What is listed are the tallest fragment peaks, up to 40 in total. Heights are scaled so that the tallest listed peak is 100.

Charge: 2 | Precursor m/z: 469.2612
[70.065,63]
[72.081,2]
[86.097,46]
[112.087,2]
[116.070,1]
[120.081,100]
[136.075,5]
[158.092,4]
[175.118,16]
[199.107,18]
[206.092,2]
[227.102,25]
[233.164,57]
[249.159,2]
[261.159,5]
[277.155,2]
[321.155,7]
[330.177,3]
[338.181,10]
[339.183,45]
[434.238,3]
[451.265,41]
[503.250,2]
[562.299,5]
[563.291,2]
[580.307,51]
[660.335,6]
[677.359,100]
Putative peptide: FLPEIYR, almost certain, 99%
Modified residues: none
Intensity explained: 99%
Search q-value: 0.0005
Precursor neutral mass: 936.508 Da
Fragment annotation:
[70.065,63] "immonium P"
[72.081,2] "?"
[86.097,46] "immonium L/I"
[112.087,2] "immonium R-NH3"
[116.070,1] "?"
[120.081,100] "immonium F"
[136.075,5] "immonium Y"
[158.092,4] "y1-NH3"
[175.118,16] "y1"
[199.107,18] "internal PE-CO"
[206.092,2] "?"
[227.102,25] "internal PE"
[233.164,57] "a2"
[249.159,2] "internal IY-CO"
[261.159,5] "b2"
[277.155,2] "internal IY"
[321.155,7] "y2-NH3"
[330.177,3] "y5-H2O^2"
[338.181,10] "y2"
[339.183,45] "y5^2"
[434.238,3] "y3-NH3"
[451.265,41] "y3"
[503.250,2] "internal PEIY"
[562.299,5] "y4-H2O"
[563.291,2] "?"
[580.307,51] "y4"
[660.335,6] "y5-NH3"
[677.359,100] "y5"

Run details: Sample from Mytilus edulis. The sample: material: digestive gland mitochondria; extract: phosphoprotein enrichment; treatment: normoxic control. The peptides result from digestion with trypsin. Run on Q Exactive.